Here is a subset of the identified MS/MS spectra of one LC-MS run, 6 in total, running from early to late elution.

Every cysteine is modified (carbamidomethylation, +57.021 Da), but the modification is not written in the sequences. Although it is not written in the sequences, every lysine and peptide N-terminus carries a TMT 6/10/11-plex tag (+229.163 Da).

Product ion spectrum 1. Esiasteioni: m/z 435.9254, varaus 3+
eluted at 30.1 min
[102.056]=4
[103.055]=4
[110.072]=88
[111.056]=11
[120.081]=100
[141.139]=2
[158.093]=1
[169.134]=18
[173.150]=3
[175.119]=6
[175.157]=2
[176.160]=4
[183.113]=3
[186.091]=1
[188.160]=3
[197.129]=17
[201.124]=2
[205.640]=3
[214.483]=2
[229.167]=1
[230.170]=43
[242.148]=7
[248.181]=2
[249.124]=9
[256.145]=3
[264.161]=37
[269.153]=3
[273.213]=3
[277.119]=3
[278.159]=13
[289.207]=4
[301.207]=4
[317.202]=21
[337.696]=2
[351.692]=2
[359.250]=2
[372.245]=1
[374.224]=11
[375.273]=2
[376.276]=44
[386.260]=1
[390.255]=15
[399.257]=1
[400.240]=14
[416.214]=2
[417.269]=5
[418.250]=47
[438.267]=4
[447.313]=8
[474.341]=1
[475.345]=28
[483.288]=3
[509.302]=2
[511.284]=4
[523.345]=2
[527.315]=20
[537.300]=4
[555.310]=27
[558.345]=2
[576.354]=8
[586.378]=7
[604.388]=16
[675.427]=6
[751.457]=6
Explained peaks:
mz,ion
120.081,immonium F
110.072,immonium H
418.250,b2
376.276,y1
230.170,tag ion
475.345,y2
555.310,b3
317.202,b1
527.315,a3
604.388,y3
390.255,a2
400.240,b2-H2O
278.159,b3 2+
249.124,internal-FE-CO
586.378,y3-H2O
751.457,y4
289.207,a1
102.056,immonium E
537.300,b3-H2O
269.153,b3-H2O 2+
277.119,internal-FE
359.250,y1-NH3
351.692,b4 2+
416.214,b5 2+
Possible sequences:
1. STHFEVK (0.99)
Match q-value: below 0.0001 | Observed mass: 1304.754 Da

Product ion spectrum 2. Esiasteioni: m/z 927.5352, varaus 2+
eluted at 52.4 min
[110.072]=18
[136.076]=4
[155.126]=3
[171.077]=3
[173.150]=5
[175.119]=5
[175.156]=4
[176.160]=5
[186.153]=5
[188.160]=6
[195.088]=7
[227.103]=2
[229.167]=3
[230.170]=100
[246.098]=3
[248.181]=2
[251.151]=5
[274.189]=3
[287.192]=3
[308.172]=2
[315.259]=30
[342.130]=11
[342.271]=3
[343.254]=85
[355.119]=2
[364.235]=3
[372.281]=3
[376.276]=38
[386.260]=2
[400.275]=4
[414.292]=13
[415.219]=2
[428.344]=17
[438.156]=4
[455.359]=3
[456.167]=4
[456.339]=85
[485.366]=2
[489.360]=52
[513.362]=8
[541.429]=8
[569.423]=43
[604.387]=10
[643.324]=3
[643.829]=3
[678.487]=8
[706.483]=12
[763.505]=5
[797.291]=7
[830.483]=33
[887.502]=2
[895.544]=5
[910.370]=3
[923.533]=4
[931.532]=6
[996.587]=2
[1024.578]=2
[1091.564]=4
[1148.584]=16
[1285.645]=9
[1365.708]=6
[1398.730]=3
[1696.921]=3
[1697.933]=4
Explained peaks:
mz,ion
230.170,tag ion
343.254,b1
456.339,b2
489.360,y2
569.423,b3
376.276,y1
830.483,y5
315.259,a1
110.072,immonium H
428.344,a2
1148.584,y8
706.483,b4
342.130,internal-PED
604.387,y3
1285.645,y9
541.429,a3
678.487,a4
195.088,internal-HG
1365.708,b10
931.532,y6
895.544,a6
763.505,b5
251.151,internal-IH
923.533,b6
1091.564,y7
456.167,internal-HGCT
643.829,y9 2+ 13C
364.235,internal-IIH
643.324,y9 2+
1398.730,y10
227.103,internal-PE
1024.578,b7
355.119,internal-HGC
308.172,internal-IHG
996.587,a7
Possible sequences:
1. LIIHGCTPEDIK (0.99)
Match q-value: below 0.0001 | Taxon: Mus musculus | Observed mass: 1853.056 Da

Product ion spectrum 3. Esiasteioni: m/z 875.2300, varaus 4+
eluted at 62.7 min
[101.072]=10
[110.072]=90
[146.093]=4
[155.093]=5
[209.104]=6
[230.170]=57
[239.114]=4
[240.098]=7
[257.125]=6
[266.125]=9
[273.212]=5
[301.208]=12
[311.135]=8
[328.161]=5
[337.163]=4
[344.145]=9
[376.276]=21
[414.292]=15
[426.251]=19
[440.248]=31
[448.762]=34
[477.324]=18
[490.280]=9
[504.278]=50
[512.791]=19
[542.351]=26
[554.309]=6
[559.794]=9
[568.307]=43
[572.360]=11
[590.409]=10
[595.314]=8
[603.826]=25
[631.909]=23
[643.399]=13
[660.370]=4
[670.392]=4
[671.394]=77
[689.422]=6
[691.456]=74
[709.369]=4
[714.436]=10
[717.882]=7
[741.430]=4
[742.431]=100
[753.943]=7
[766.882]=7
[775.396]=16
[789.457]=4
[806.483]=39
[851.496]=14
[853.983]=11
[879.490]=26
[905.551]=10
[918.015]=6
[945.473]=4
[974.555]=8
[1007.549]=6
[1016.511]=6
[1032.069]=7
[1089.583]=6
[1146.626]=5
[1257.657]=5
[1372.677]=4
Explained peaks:
mz,ion
742.431,b5
110.072,immonium H
671.394,b4
230.170,tag ion
504.278,b7 2+
568.307,b8 2+
440.248,b6 2+
879.490,b6
542.351,b3
376.276,y1
414.292,b2
851.496,a6
643.399,a4
301.208,b1
572.360,internal-DKV
714.436,a5
101.072,immonium Q
266.125,internal-HQ
344.145,internal-LDD
559.794,b8-NH3 2+
1007.549,b7
209.104,internal-AH
257.125,internal-QQ
273.212,a1
337.163,internal-AHQ
Possible sequences:
1. ALQEAHQQTLDDLQAEEDKVNSLSK (0.90)
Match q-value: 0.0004 | Taxon: Mus musculus | Observed mass: 3496.891 Da

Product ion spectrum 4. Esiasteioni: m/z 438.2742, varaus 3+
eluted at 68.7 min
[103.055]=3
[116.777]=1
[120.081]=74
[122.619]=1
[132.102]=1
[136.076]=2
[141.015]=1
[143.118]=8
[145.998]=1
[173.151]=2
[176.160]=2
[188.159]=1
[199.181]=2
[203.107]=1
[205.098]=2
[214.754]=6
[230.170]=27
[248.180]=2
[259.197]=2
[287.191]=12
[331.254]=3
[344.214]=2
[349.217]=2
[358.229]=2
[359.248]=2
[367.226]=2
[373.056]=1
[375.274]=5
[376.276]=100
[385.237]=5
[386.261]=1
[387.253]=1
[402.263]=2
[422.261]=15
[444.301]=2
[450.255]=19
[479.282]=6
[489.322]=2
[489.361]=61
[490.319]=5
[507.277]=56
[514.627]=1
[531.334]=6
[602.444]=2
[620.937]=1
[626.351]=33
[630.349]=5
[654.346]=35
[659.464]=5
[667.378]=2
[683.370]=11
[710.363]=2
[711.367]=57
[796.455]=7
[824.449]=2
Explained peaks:
mz,ion
376.276,y1
120.081,immonium F
489.361,y2
711.367,b5
507.277,b3
654.346,b4
626.351,a4
230.170,tag ion
450.255,b2
422.261,a2
287.191,b1
683.370,a5
796.455,a6
479.282,a3
659.464,y4
824.449,b6
359.248,y1-NH3
259.197,a1
136.076,immonium Y
205.098,internal-GF
602.444,y3
Possible sequences:
1. GYGFGLIK (0.99)
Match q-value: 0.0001 | Taxon: Mus musculus | Observed mass: 1311.801 Da

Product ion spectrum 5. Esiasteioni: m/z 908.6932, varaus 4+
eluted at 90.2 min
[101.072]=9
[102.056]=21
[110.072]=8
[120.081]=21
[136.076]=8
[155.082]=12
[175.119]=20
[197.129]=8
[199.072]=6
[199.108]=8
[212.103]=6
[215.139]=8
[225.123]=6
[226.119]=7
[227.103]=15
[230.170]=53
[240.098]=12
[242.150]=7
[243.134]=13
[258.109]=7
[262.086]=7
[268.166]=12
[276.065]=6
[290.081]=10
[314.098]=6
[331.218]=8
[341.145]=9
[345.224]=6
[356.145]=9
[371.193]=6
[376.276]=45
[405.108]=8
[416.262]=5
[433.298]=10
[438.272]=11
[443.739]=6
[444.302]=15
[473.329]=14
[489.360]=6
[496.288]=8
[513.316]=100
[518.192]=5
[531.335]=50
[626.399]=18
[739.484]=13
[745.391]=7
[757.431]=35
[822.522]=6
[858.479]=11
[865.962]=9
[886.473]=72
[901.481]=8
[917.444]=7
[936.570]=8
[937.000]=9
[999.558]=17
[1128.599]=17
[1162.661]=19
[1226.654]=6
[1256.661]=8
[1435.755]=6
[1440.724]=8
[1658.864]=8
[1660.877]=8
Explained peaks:
mz,ion
513.316,y5
886.473,b6
230.170,tag ion
531.335,b3
757.431,b5
102.056,immonium E
175.119,y1
1162.661,y11-CH4SO
626.399,y6
999.558,b7
1128.599,b8
227.103,internal-PE
444.302,b2
243.134,internal-EL
739.484,y7
240.098,internal-EQ-H2O
858.479,a6
290.081,internal-CE
356.145,internal-PEE
101.072,immonium Q
341.145,internal-PEN
496.288,y5-NH3
405.108,internal-DCE
331.218,b1
199.108,internal-PE-CO
215.139,internal-EL-CO
936.570,y9-CH4SO
1256.661,b9
242.150,internal-QL
258.109,internal-EQ
262.086,internal-NM[+15.9949]
226.119,internal-PAG
276.065,internal-DC
1226.654,y11
822.522,y8-CH4SO
345.224,y3
225.123,internal-EL-H2O
371.193,internal-LEQ
518.192,internal-LDCE
416.262,y4
Possible sequences:
1. TLSPEELEQLDCELQEM[+15.9949]DPENM[+15.9949]LLPAGLR (0.99)
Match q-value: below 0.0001 | Taxon: Mus musculus | Observed mass: 3630.744 Da

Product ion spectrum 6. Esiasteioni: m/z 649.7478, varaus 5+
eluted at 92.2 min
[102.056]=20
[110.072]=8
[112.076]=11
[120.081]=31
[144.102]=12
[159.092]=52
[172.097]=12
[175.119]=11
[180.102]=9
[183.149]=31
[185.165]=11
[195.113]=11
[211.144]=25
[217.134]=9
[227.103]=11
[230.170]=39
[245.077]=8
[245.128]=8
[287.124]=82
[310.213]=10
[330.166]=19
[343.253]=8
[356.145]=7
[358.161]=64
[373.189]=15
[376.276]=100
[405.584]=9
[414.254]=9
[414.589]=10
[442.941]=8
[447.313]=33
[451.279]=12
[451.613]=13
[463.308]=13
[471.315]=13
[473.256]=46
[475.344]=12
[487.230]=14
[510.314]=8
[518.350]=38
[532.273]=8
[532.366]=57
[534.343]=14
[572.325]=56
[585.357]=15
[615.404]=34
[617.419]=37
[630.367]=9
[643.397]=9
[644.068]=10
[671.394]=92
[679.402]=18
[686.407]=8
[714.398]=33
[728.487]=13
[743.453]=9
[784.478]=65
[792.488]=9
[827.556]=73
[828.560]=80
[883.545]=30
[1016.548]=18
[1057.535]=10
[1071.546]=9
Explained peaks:
mz,ion
376.276,y1
671.394,b5
784.478,b6
532.366,y3
572.325,b4
159.092,immonium W
473.256,b3
230.170,tag ion
615.404,y4-CH4SO
120.081,immonium F
883.545,b7
102.056,immonium E
679.402,y4
373.189,internal-PFQ
487.230,internal-PFQN
728.487,y5-CH4SO
475.344,y2
310.213,internal-VIP
643.397,a5
792.488,y5
356.145,internal-PEE
Possible sequences:
1. AGDVVLVIPFQNPEEQDEGWLM[+15.9949]GVK (0.90)
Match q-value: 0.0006 | Taxon: Mus musculus | Observed mass: 3243.703 Da
Looks chimeric with: GLETIASDVVSLASK [z=3] - y2 463.308, y3 534.343, b4 630.367, b5 743.453, b8 1016.548

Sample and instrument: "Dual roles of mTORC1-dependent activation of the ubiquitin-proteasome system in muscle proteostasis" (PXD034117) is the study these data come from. Source species: Mus musculus. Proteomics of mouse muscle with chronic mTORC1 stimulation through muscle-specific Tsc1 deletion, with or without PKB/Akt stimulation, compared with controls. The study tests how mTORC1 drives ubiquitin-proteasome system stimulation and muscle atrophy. Sample conditions: material: skeletal muscle. Proteins were proteolysed with trypsin. Which instrument? Q Exactive HF.